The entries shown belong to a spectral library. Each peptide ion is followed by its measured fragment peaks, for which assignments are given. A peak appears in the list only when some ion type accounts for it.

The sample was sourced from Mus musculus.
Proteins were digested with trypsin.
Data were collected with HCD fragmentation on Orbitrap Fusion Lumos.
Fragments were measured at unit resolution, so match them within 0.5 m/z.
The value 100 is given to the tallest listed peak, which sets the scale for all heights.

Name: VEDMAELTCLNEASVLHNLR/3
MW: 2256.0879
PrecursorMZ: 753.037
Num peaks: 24
175.0 38 y1
201.1 72 a2
229.1 39 b2
344.1 64 b3
402.2 27 y3
447.1 30 a4
455.5 22 y8²⁺
475.2 27 b4
539.3 27 y4
633.6 16 y11²⁺
652.4 27 y5
685.2 21 y12²⁺
735.4 31 y13²⁺
792.0 27 y14²⁺
803.4 100 b15²⁺
838.6 31 y7
839.6 15 y7 M+1
856.7 28 y15²⁺
909.5 21 y8
1015.2 16 y18²⁺
1038.5 26 y9
1152.7 29 y10
1153.7 22 y10 M+1
1368.8 18 y12
Estimated confidence: confident, 99%

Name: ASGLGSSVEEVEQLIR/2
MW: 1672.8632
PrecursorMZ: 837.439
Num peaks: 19
159.0 21 b2
175.1 44 y1
198.1 35 b3-H2O
216.1 19 b3
288.1 22 y2
529.5 22 y4
658.3 40 y5
757.5 34 y6
828.6 27 precursor-H2O²⁺
886.5 34 y7
1015.6 100 y8
1114.7 56 y9
1115.7 22 y9 M+1
1201.7 60 y10
1202.6 26 y10 M+1
1288.8 38 y11
1289.8 23 y11 M+1
1345.7 90 y12
1346.8 62 y12 M+1
Estimated confidence: confident, 99%